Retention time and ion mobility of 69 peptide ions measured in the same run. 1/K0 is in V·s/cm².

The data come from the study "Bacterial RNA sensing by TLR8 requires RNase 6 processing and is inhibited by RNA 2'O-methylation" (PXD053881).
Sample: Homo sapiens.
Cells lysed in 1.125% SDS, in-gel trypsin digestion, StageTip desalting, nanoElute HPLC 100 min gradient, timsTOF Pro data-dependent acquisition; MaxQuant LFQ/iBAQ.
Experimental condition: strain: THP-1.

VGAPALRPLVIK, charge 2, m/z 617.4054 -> 1/K0 0.942, RT 46.3 min
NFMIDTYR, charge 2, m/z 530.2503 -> 1/K0 0.885, RT 45.8 min
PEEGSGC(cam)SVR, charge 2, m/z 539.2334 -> 1/K0 0.847, RT 5.5 min
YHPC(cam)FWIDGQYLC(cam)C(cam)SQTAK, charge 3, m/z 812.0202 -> 1/K0 0.932, RT 68.3 min
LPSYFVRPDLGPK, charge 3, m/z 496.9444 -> 1/K0 0.835, RT 57.5 min
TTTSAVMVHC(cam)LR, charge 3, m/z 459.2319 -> 1/K0 0.807, RT 22.7 min
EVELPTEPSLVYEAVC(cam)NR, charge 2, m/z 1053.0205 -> 1/K0 1.188, RT 79.0 min
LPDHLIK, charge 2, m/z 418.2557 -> 1/K0 0.766, RT 18.7 min
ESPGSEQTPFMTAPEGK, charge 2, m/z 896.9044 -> 1/K0 1.074, RT 41.0 min
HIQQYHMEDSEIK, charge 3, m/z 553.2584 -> 1/K0 0.846, RT 15.4 min
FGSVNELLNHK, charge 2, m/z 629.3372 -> 1/K0 0.965, RT 42.0 min
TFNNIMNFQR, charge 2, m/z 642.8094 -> 1/K0 0.929, RT 56.5 min
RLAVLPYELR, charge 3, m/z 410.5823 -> 1/K0 0.726, RT 51.8 min
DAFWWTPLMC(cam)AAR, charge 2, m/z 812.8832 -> 1/K0 1.033, RT 90.3 min
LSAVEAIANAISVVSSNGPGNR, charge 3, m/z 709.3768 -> 1/K0 0.964, RT 92.1 min
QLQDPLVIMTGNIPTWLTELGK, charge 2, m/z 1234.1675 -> 1/K0 1.355, RT 95.2 min
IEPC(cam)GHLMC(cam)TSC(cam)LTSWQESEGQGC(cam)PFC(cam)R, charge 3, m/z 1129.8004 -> 1/K0 1.064, RT 69.9 min
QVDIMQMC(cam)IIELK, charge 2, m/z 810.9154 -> 1/K0 1.087, RT 83.2 min
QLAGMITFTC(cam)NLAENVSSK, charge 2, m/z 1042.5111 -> 1/K0 1.224, RT 82.2 min
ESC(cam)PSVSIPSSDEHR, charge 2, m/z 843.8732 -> 1/K0 1.032, RT 23.6 min
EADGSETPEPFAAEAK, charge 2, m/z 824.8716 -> 1/K0 1.042, RT 34.8 min
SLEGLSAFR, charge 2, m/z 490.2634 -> 1/K0 0.816, RT 49.9 min
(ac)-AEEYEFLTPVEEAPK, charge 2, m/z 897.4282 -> 1/K0 1.095, RT 72.9 min
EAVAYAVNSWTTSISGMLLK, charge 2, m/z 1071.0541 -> 1/K0 1.211, RT 91.2 min
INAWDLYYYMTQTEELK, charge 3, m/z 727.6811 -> 1/K0 0.969, RT 90.8 min
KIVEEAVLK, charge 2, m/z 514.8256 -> 1/K0 0.865, RT 18.0 min
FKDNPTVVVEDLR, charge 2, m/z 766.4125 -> 1/K0 1.031, RT 49.6 min
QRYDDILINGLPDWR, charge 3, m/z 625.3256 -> 1/K0 0.828, RT 77.1 min
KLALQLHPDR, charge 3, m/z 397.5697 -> 1/K0 0.754, RT 18.3 min
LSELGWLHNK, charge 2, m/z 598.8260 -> 1/K0 0.948, RT 42.9 min
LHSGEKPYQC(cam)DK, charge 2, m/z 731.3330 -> 1/K0 1.002, RT 4.2 min
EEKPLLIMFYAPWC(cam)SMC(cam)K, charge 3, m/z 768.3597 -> 1/K0 0.903, RT 88.6 min
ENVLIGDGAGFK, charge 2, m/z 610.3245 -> 1/K0 0.924, RT 48.7 min
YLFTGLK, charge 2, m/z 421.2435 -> 1/K0 0.770, RT 48.8 min
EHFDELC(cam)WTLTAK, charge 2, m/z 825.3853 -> 1/K0 1.018, RT 65.6 min
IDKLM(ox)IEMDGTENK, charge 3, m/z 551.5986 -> 1/K0 0.797, RT 36.2 min
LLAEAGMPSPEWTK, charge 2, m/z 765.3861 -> 1/K0 1.024, RT 62.9 min
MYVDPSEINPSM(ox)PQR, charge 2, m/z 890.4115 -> 1/K0 1.073, RT 48.6 min
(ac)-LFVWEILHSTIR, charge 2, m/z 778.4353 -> 1/K0 1.068, RT 94.0 min
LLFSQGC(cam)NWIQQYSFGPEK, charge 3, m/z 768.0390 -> 1/K0 0.931, RT 85.1 min
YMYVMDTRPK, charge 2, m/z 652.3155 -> 1/K0 0.966, RT 27.8 min
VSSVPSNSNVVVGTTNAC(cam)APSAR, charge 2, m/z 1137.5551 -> 1/K0 1.209, RT 37.5 min
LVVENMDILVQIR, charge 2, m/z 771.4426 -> 1/K0 1.034, RT 82.5 min
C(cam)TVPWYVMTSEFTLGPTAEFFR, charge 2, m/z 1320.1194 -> 1/K0 1.353, RT 95.0 min
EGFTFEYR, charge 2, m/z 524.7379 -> 1/K0 0.845, RT 49.4 min
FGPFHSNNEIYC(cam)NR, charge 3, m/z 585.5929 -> 1/K0 0.808, RT 39.6 min
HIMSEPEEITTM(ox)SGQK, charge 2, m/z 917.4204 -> 1/K0 1.099, RT 25.6 min
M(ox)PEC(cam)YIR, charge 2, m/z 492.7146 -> 1/K0 0.821, RT 13.6 min
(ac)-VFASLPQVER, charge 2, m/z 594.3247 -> 1/K0 0.914, RT 74.8 min
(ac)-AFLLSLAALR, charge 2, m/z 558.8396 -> 1/K0 0.933, RT 91.3 min
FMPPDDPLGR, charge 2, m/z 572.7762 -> 1/K0 0.876, RT 50.7 min
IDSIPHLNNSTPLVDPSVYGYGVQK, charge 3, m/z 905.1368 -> 1/K0 0.984, RT 73.6 min
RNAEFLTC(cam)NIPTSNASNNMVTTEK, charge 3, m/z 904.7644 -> 1/K0 0.999, RT 52.3 min
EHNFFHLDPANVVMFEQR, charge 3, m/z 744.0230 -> 1/K0 0.887, RT 75.6 min
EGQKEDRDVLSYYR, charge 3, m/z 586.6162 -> 1/K0 0.823, RT 25.2 min
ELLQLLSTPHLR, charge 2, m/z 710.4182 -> 1/K0 0.994, RT 25.9 min
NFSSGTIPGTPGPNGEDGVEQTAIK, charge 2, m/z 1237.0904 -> 1/K0 1.259, RT 56.6 min
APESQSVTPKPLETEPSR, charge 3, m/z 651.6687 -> 1/K0 0.879, RT 23.4 min
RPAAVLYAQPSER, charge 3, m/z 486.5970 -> 1/K0 0.809, RT 6.0 min
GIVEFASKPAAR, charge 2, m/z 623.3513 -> 1/K0 0.949, RT 26.4 min
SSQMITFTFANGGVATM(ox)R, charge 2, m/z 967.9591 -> 1/K0 1.145, RT 70.3 min
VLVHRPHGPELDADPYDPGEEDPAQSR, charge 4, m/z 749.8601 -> 1/K0 0.876, RT 39.1 min
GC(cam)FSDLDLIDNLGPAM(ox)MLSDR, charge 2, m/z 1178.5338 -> 1/K0 1.277, RT 89.1 min
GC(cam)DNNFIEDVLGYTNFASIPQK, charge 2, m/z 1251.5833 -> 1/K0 1.307, RT 92.1 min
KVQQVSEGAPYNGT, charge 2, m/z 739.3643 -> 1/K0 0.984, RT 16.2 min
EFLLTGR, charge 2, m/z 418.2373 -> 1/K0 0.804, RT 41.0 min
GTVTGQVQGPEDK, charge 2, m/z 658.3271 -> 1/K0 0.935, RT 11.8 min
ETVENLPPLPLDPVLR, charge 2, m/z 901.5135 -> 1/K0 1.134, RT 84.4 min
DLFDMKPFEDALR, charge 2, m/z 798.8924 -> 1/K0 1.065, RT 84.8 min